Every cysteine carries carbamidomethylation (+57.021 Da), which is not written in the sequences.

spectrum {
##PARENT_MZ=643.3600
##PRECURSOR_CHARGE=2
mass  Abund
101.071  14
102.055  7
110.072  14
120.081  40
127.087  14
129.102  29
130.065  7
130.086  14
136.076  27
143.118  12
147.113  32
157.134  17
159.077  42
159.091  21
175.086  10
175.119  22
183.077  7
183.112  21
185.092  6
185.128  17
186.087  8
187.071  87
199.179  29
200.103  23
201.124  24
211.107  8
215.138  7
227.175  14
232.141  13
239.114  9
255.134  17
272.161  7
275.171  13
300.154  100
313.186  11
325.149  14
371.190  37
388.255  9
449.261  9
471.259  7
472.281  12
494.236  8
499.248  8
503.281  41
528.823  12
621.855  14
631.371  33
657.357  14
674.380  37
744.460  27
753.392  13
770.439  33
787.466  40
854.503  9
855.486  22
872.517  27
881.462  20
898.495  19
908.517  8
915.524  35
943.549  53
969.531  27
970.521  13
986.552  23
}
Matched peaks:
147.113,y1+
275.171,y2+
388.255,y3+
503.281,y4+
674.380,y5+
787.466,y6+
915.524,y7+
986.552,y8+
187.071,b2+
300.154,b3+
371.190,b4+
499.248,b5+
129.102,y1-H2O+
130.086,y1-NH3+
657.357,y5-NH3+
770.439,y6-NH3+
898.495,y7-NH3+
449.261,y7-H2O++
969.531,y8-NH3+
159.077,a2+
272.161,a3+
471.259,a5+
157.134,int AL-CO
185.128,int AL
200.103,int AQ
313.186,int LAQ
101.071,immonium Q
First choice: DALAQLK(carb)DLQK, very likely
Modified residues: carbamylation on K7; Calculated mass: 1284.7038 Da; Mass error: +1.3 ppm; Intensity explained: 54%; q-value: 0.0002; Species: Pseudomonas aeruginosa; Observed mass: 1284.705 Da; Stretches of unproven order: D1-A2

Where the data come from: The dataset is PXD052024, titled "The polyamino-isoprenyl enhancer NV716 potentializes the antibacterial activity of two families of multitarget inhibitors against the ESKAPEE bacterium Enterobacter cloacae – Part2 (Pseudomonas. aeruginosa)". Sample origin: Pseudomonas aeruginosa BWHPSA046. Conditions of this sample: strain: PAO1; material: total cell lysate; extract: streptavidin enrichment of desthiobiotin-clicked proteins. Digested with trypsin. Acquisition was done on Q Exactive Plus. Note that fragments of known charge are reported as if singly charged.